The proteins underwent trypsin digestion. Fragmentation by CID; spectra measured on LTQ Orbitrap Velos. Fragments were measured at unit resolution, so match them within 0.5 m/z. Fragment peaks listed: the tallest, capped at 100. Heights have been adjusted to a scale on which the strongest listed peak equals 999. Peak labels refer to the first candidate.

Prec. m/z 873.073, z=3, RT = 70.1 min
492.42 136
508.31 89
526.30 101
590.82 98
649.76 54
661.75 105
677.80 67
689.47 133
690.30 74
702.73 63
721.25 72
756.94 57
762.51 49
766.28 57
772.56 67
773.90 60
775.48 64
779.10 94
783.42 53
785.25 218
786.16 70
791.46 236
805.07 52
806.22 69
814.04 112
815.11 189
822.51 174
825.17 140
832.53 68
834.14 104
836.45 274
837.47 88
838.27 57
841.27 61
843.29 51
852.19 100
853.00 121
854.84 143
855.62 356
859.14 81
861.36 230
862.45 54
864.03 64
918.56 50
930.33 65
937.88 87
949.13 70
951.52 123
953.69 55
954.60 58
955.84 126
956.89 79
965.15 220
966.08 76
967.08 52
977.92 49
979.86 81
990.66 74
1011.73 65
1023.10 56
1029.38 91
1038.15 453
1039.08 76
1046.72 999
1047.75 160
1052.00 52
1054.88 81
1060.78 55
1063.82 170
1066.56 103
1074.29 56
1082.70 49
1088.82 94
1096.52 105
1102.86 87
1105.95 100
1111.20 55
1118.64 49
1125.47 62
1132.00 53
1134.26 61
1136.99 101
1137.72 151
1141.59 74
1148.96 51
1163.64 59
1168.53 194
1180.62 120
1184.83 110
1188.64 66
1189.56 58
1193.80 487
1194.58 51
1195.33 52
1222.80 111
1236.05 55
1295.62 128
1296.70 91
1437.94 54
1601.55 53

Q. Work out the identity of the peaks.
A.
mz,ion
492.42,y4
822.51,y7
1066.56,y9
1180.62,y10
590.82,y10^2
661.75,y12^2
783.42,y14^2
965.15,y17^2
1046.72,y18^2
1195.33,y21^2
526.30,b5
689.47,b6
836.45,b7
1295.62,b11
949.13,b17^2
1063.82,b19^2
1136.99,b20^2
1193.80,b21^2
508.31,b5-18
1184.83,b21-18^2
825.17,y15-18^2 or b15-18^2
834.14,y15^2 or b15^2
951.52,y8 or b8
690.30,b6 isotope
837.47,b7 isotope
1296.70,b11 isotope

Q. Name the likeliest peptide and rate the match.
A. LDPTVYFDTNEAANDETTQFLGR - 99%

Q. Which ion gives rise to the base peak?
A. The signal at m/z 1046.72 is annotated y18^2: the last 18 residues (YFDTNEAANDETTQFLGR), charge 2+.

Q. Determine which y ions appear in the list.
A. y4, y7, y9, y10, y12, y14, y17, y18 and y21.

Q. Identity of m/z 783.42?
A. The annotation at m/z 783.42 is y14^2, which stands for the last 14 residues (NEAANDETTQFLGR), charge 2+.

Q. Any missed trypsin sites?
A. Zero missed sites.